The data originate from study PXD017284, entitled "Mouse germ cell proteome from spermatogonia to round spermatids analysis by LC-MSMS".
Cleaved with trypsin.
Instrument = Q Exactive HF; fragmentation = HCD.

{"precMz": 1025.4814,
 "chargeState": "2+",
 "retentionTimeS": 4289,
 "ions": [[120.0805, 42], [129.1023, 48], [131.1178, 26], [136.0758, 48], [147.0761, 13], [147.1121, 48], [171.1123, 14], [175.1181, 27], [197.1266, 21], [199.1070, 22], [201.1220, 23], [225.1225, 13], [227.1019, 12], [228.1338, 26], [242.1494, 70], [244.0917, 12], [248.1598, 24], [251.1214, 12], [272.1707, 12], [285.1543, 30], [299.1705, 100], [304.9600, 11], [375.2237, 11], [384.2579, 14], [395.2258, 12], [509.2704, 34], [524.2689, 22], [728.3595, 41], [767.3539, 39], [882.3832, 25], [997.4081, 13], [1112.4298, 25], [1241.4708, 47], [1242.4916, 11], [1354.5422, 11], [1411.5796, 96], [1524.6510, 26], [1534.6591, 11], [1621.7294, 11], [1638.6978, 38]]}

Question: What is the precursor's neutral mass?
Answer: 2048.948 Da, found by subtracting 1.00728 from the m/z and multiplying the difference by 2.

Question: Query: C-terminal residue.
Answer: Residue: lysine (K).

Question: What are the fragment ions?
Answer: y1+ +K = 147.1121, y2+ +T = 248.1598, y3+ +F = 395.2258, y4+ +E = 524.2689, y7+ +GAD = 767.3539, y8+ +D = 882.3832, y9+ +D = 997.4081, y10+ +D = 1112.4298, y11+ +E = 1241.4708, y12+ +L = 1354.5422, y13+ +G = 1411.5796, y14+ +L = 1524.6510, y15+ +N = 1638.6978, b2+ +LQ = 242.1494, b3+ +G = 299.1705, y1-H2O+ = 129.1023, b2-NH3+ = 225.1225, b5-NH3+ = 509.2704, int GI = 171.1123, int IN = 228.1338, int DGA = 244.0917, int GIN = 285.1543, imm(F) = 120.0805

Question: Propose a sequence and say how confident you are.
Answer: LQGINLGLEDDDGADEFTK, probability 99%

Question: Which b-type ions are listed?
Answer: b2 and b3.

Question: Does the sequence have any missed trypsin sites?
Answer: The peptide contains none.

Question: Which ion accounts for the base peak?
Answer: Ion: b3+. m/z: 299.1705. Corresponds to the first 3 residues (LQG), charge 1+.

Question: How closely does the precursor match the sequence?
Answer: A theoretical m/z of 1025.4842 puts the error at -2.7 ppm.